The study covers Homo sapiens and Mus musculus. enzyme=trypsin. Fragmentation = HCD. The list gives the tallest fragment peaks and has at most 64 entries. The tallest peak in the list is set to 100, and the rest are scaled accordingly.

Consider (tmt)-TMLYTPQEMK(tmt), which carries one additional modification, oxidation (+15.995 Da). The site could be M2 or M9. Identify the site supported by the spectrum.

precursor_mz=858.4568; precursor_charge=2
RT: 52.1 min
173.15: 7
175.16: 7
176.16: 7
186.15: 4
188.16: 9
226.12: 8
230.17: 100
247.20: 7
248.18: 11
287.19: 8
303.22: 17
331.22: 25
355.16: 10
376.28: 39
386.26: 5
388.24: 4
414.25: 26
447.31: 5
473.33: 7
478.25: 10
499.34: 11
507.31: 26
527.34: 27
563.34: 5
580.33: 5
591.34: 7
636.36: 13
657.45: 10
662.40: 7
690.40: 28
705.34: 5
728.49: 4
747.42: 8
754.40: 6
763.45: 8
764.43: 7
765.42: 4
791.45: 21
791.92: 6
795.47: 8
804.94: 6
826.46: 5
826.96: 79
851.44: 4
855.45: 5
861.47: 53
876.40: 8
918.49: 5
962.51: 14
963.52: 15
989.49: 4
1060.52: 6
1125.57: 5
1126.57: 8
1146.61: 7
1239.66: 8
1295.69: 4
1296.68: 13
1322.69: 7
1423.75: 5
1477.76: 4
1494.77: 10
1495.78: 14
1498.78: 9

A modification at M2 accounts for y2 at 507.31, y5 at 861.47 and y6 at 962.51, whereas one at M9 does not. Result: site M2, (tmt)-TM(ox)LYTPQEMK(tmt).

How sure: 0.99
Assigned peaks:
- 376.28: y1
- 507.31: y2
- 636.36: y3
- 861.47: y5
- 962.51: y6
- 1125.57: y7
- 331.22: b1
- 478.25: b2
- 591.34: b3
- 754.40: b4
- 855.45: b5
- 414.25: b2-CH4SO
- 527.34: b3-CH4SO
- 690.40: b4-CH4SO
- 791.45: b5-CH4SO
- 303.22: a1
- 563.34: a3
- 826.46: p-CH4SO(2+)
- 355.16: internal-PQE
- 230.17: whole tag
- 963.52: y6 13C